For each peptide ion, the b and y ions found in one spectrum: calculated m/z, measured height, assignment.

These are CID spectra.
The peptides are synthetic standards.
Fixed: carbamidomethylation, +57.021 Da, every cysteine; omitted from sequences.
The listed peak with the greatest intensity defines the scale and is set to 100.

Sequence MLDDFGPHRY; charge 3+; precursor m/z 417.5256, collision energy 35
182.081; 1 <y1>
245.132; 9 <b2>
286.651; 2 <y4^2>
338.182; 1 <y2>
360.159; 1 <b3>
388.696; 71 <y6^2>
446.209; 4 <y7^2>
475.186; 15 <b4>
503.723; 81 <y8^2>
560.265; 100 <y9^2>
572.294; 1 <y4>
629.315; 1 <y5>

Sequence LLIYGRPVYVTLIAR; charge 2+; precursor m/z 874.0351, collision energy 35
340.259; 3 <b3>
359.240; 2 <y3>
456.787; 2 <b8^2>
472.324; 8 <y4>
503.323; 2 <b4>
516.316; 4 <y9^2>
538.319; 3 <b9^2>
560.344; 2 <b5>
573.372; 5 <y5>
587.853; 2 <b10^2>
594.367; 3 <y10^2>
622.877; 3 <y11^2>
638.377; 4 <b11^2>
672.440; 8 <y6>
694.919; 2 <b12^2>
704.409; 8 <y12^2>
716.445; 25 <b6>
751.461; 5 <b13^2>
760.951; 11 <y13^2>
786.979; 5 <b14^2>
813.498; 3 <b7>
817.493; 6 <y14^2>
835.504; 10 <y7>
912.567; 4 <b8>
934.572; 3 <y8>
1031.625; 100 <y9>
1075.630; 7 <b9>
1174.698; 6 <b10>
1187.726; 2 <y10>
1244.747; 2 <y11>
1275.746; 10 <b11>
1388.830; 12 <b12>
1501.914; 7 <b13>
1572.951; 17 <b14>

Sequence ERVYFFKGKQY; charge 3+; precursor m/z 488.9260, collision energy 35
182.081; 11 <y1>
248.132; 1 <y4^2>
274.645; 1 <b4^2>
286.151; 3 <b2>
310.140; 5 <y2>
312.179; 6 <y5^2>
348.179; 2 <b5^2>
385.219; 23 <b3>
421.713; 2 <b6^2>
438.235; 3 <y3>
459.248; 15 <y7^2>
495.256; 12 <y4>
514.272; 8 <b8^2>
540.779; 3 <y8^2>
548.283; 42 <b4>
578.319; 100 <b9^2>
590.313; 5 <y9^2>
623.351; 24 <y5>
642.348; 40 <b10^2>
668.364; 5 <y10^2>
695.351; 43 <b5>
770.420; 11 <y6>
842.420; 32 <b6>
917.488; 2 <y7>
970.515; 5 <b7>
1027.536; 1 <b8>

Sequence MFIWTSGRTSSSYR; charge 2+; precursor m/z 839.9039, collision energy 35
279.116; 75 <b2>
338.182; 20 <y2>
392.200; 60 <b3>
425.214; 15 <y3>
457.228; 10 <y8^2>
490.245; 5 <b8^2>
500.744; 5 <y9^2>
512.246; 20 <y4>
540.768; 5 <b9^2>
551.268; 15 <y10^2>
578.280; 25 <b4>
599.278; 60 <y5>
627.800; 10 <b11^2>
644.307; 30 <y11^2>
679.327; 15 <b5>
700.326; 100 <y6>
752.848; 10 <b13^2>
766.359; 10 <b6>
774.384; 25 <y13^2>
823.381; 95 <b7>
913.449; 10 <y8>
979.482; 40 <b8>
1000.481; 15 <y9>
1080.530; 20 <b9>
1101.528; 20 <y10>
1167.562; 15 <b10>
1254.594; 25 <b11>
1287.608; 5 <y11>
1341.626; 25 <b12>
1504.689; 75 <b13>

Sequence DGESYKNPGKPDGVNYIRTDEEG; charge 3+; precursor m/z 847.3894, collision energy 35
302.098; 12 <b3>
353.654; 4 <y6^2>
389.130; 15 <b4>
397.669; 8 <b7^2>
410.196; 4 <y7^2>
538.754; 12 <b10^2>
550.199; 8 <y5>
552.194; 15 <b5>
587.280; 27 <b11^2>
598.283; 15 <y10^2>
644.794; 58 <b12^2>
673.305; 15 <b13^2>
680.289; 8 <b6>
684.307; 15 <y12^2>
706.300; 27 <y6>
722.839; 23 <b14^2>
732.834; 77 <y13^2>
779.860; 42 <b15^2>
794.332; 62 <b7>
796.881; 23 <y14^2>
819.384; 69 <y7>
825.392; 31 <y15^2>
873.918; 58 <y16^2>
891.384; 12 <b8>
930.940; 35 <y17^2>
948.406; 15 <b9>
982.448; 15 <y8>
994.987; 35 <y18^2>
995.984; 23 <b18^2>
1046.508; 15 <b19^2>
1076.501; 50 <b10>
1096.491; 42 <y9>
1104.022; 35 <b20^2>
1120.035; 12 <y20^2>
1168.543; 12 <b21^2>
1195.559; 8 <y10>
1213.067; 8 <y22^2>
1252.580; 100 <y11>
1288.580; 12 <b12>
1367.607; 8 <y12>
1464.660; 46 <y13>

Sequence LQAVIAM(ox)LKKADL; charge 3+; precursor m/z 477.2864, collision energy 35
242.150; 16 <b2>
313.187; 4 <b3>
453.260; 3 <y8^2>
509.802; 6 <y9^2>
559.336; 20 <y10^2>
594.855; 100 <y11^2>
649.879; 9 <b12^2>
658.884; 16 <y12^2>